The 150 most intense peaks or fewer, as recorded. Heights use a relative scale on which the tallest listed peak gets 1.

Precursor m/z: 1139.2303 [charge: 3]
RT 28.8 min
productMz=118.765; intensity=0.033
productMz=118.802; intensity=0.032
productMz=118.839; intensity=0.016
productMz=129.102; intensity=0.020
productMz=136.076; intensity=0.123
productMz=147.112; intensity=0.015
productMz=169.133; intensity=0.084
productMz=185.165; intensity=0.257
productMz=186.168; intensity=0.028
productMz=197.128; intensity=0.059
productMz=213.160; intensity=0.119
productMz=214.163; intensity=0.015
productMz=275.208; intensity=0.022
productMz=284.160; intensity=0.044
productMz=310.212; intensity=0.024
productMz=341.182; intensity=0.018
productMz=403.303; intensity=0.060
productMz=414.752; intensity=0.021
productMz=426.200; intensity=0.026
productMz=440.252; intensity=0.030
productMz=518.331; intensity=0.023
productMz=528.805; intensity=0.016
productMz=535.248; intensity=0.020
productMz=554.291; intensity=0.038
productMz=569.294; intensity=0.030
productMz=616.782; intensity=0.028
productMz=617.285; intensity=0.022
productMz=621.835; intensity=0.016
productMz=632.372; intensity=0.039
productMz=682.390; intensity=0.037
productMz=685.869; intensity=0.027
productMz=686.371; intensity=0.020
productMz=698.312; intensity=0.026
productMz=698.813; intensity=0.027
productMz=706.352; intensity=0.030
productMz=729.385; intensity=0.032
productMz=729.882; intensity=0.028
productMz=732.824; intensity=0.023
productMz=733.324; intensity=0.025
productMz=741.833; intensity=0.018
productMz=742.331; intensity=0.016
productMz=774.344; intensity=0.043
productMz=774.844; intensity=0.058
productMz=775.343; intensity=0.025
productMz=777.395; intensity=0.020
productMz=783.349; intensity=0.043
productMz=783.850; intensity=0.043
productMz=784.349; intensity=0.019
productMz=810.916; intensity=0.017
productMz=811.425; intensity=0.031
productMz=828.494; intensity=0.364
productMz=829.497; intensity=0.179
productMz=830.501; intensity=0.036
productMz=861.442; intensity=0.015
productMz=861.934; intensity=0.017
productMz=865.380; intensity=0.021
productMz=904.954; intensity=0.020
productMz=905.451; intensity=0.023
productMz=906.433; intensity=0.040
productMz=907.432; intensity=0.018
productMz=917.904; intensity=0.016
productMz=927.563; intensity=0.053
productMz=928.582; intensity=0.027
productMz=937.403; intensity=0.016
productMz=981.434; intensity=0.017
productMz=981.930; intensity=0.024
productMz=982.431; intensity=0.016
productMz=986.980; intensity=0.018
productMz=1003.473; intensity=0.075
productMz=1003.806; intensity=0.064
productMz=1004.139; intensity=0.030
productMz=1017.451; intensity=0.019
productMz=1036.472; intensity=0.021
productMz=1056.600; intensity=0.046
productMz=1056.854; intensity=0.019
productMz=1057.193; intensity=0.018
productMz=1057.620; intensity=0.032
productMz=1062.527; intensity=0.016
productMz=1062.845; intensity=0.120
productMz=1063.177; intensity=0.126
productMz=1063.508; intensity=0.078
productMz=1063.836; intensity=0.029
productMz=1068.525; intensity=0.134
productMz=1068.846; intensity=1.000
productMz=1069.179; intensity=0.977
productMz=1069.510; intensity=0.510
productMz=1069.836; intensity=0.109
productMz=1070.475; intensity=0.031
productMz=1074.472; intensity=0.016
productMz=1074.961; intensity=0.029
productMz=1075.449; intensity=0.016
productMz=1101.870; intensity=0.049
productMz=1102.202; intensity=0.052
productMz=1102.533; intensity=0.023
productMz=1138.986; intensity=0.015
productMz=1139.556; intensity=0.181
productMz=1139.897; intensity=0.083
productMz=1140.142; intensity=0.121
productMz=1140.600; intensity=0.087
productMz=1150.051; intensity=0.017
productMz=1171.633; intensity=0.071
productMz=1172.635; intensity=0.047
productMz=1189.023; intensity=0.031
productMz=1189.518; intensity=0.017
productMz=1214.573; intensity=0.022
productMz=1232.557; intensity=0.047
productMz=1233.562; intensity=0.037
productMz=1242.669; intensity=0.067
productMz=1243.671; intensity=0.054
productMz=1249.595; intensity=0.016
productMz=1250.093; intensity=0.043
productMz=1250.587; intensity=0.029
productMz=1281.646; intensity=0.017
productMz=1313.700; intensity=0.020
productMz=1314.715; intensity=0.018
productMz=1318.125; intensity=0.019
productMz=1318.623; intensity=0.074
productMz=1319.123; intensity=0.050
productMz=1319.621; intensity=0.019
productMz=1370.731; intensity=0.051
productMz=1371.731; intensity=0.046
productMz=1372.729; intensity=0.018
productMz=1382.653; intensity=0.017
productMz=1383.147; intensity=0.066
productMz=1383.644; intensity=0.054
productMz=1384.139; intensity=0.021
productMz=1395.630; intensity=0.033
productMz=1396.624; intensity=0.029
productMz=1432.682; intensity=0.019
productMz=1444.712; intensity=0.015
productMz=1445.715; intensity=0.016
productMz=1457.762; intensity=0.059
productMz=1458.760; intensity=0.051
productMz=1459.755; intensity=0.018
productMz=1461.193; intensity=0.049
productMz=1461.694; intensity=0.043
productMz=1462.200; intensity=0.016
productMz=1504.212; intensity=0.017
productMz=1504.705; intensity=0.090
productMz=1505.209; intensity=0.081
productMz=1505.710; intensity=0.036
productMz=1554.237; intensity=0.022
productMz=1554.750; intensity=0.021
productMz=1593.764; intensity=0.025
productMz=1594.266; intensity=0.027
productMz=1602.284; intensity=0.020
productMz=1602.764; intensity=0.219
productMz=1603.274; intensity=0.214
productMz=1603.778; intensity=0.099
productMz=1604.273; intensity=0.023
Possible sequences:
  IVPVSGVEHAEYYYSTYSGAADEVPVNDKKK	firm
PTMs: none
Molecular formula: C154H231N37O51
Theoretical neutral mass: 3414.6620 Da
Share of listed intensity explained: 29%
Bond coverage: 24 of 30
Protein match: Carbamoyl phosphate synthase large chain (carB, B2UPH5)
Protein positions: 524-554
Protein's organism: Akkermansia muciniphila
Assignments: 147.11 = y(1), 275.21 = y(2), 403.30 = y(3), 518.33 = y(4), 632.37 = y(5), 828.49 = y(7), 414.75 = y(7)++, 927.56 = y(8), 1056.60 = y(9), 528.81 = y(9)++, 1171.63 = y(10), 1242.67 = y(11), 621.84 = y(11)++, 1313.70 = y(12), 1370.73 = y(13), 685.87 = y(13)++, 1457.76 = y(14), 729.39 = y(14)++, 810.92 = y(15)++, 861.44 = y(16)++, 904.95 = y(17)++, 1249.60 = y(22)++, 1318.13 = y(23)++, 1382.65 = y(24)++, 1504.21 = y(27)++, 1602.28 = y(29)++, 213.16 = b(2), 310.21 = b(3), 1281.65 = b(12), 1444.71 = b(13), 129.10 = y(1)-H2O, 1593.76 = y(29)-NH3++, 185.17 = a(2), 284.16 = PVS internal, 341.18 = PVSG internal, 426.20 = PVND internal, 440.25 = PVSGV internal, 554.29 = PVNDK internal, 569.29 = PVSGVE internal, 682.39 = PVNDKK internal, 136.08 = imm Y, 186.17 = a(2) isotope, 214.16 = b(2) isotope, 686.37 = y(13)++ isotope, 729.88 = y(14)++ isotope, 829.50 = y(7) isotope, 830.50 = y(7) 2nd isotope, 905.45 = y(17)++ isotope, 1172.64 = y(10) isotope, 1243.67 = y(11) isotope, 1250.09 = y(22)++ isotope, 1250.59 = y(22)++ 2nd isotope, 1371.73 = y(13) isotope, 1372.73 = y(13) 2nd isotope, 1445.72 = b(13) isotope, 1458.76 = y(14) isotope, 1459.76 = y(14) 2nd isotope, 1594.27 = y(29)-NH3++ isotope

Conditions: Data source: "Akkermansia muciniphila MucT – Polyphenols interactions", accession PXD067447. Species of origin: Akkermansia muciniphila ATCC BAA-835. Experimental condition: strain: MucT (ATCC BAA-835); material: cells; medium: basal medium; treatment: vehicle control; time: 12 h. Digestion was done with trypsin. Recorded with HCD fragmentation (instrument: Orbitrap Exploris 480).